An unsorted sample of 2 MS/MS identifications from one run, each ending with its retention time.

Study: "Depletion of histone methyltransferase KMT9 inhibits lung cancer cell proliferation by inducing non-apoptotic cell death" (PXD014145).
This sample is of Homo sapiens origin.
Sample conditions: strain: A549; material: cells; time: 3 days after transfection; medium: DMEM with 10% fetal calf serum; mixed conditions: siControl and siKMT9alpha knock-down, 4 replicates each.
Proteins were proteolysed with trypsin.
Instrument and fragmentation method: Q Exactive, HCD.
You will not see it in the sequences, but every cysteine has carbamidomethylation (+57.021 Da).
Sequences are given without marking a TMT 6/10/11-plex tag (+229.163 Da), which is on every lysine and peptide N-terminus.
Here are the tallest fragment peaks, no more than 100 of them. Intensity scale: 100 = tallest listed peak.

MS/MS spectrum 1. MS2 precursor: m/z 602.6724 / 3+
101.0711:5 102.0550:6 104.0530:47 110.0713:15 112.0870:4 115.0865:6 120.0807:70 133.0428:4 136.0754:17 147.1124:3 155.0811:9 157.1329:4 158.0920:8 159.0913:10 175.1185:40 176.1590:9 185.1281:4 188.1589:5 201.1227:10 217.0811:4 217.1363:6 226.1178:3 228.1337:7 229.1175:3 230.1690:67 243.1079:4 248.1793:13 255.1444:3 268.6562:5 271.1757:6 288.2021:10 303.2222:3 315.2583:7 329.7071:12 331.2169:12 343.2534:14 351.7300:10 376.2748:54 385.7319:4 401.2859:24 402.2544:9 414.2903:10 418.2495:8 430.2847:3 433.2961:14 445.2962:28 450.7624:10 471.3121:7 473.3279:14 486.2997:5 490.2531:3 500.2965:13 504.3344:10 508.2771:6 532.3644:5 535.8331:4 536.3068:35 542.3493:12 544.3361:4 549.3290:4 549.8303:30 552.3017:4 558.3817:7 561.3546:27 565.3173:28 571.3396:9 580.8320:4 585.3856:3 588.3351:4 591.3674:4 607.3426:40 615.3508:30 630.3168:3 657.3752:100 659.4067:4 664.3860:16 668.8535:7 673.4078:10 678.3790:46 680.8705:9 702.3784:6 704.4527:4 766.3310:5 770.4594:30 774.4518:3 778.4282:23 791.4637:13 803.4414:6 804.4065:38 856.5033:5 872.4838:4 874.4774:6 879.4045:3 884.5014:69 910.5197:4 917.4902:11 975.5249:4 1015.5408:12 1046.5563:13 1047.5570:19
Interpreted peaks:
376.2748	y1 +K
536.3068	y2 +C
268.6562	y2 2+
607.3426	y3 +A
678.3790	y4 +A
791.4637	y5 +L
343.2534	b1 +I
414.2903	b2 +A
471.3121	b3 +G
542.3493	b4 +A
657.3752	b5 +D
770.4594	b6 +I
884.5014	b7 +N
1015.5408	b8 +M
315.2583	a1
856.5033	a7
104.0530	immonium M
133.0428	immonium C(cam)
230.1690	cleaved tag
Leading candidate: IAGADINMLAACK
Chance of being right: 99%
RT (min): 55.5

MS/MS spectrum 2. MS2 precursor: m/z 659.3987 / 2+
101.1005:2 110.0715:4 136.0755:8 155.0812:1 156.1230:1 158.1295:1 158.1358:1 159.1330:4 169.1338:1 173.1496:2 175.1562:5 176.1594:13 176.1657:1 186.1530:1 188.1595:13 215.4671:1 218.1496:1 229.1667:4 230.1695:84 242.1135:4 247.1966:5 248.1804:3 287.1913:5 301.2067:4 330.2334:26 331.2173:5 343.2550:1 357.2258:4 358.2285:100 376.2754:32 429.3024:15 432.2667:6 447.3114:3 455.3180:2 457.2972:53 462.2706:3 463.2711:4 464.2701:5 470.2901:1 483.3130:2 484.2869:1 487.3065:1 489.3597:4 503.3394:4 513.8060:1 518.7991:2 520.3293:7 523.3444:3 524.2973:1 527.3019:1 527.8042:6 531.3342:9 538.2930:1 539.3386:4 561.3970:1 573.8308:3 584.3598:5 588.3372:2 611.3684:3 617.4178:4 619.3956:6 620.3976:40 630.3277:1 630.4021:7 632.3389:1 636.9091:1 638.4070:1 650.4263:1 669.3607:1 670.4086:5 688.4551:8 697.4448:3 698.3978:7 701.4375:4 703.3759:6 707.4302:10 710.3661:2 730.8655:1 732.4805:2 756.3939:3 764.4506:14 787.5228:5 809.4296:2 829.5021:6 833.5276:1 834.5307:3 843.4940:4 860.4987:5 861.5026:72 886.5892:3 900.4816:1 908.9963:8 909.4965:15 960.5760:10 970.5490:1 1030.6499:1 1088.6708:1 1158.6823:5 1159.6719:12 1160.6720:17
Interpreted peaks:
376.2754	y1 +K
523.3444	y2 +F
620.3976	y3 +P
707.4302	y4 +S
764.4506	y5 +G
861.5026	y6 +P
960.5760	y7 +V
358.2285	b1 +Q
457.2972	b2 +V
611.3684	b4 +PG
698.3978	b5 +S
843.4940	y6-H2O
330.2334	a1
429.3024	a2
670.4086	a5
155.0812	internal PG
242.1135	internal PGS
230.1695	cleaved tag
Leading candidate: QVPGSPFK
Chance of being right: 99%
RT (min): 39.7